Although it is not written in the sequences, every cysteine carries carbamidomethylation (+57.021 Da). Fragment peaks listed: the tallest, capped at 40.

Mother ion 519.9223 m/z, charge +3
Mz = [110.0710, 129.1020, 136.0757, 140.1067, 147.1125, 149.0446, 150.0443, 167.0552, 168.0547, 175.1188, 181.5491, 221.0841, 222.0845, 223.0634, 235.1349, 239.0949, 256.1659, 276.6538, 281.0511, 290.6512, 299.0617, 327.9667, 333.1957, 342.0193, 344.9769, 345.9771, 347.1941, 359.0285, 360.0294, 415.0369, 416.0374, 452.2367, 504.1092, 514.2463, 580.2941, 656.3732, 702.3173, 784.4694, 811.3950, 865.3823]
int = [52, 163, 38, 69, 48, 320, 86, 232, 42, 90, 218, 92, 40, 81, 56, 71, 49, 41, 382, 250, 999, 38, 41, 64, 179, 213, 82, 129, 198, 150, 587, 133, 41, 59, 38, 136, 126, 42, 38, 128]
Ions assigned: 175.1188 y1, 702.3173 y6, 865.3823 y7, 452.2367 b4, 580.2941 b5, 290.6512 b5++, 347.1941 b6++, 110.0710 imm(H), 136.0757 imm(Y)
Ranked matches:
* RGTHQLYSTSHDR (0.99)
Mods: none
Formula: C64H100N24O22
Error: +0.4 ppm
Matched intensity: 16%
Bonds covered: 5 of 12
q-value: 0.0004

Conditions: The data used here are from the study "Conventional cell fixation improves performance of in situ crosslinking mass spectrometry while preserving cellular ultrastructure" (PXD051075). Organisms in this study: Escherichia coli and Homo sapiens. Sample conditions: strain: A549; material: cells; treatment: no fixation; dose: 1 mM labeling reagent; time: 30 min labeling; medium: Ham's F-12K with 10% FBS. The protease used was trypsin. Instrument used: Orbitrap Eclipse. Fragmentation used: HCD.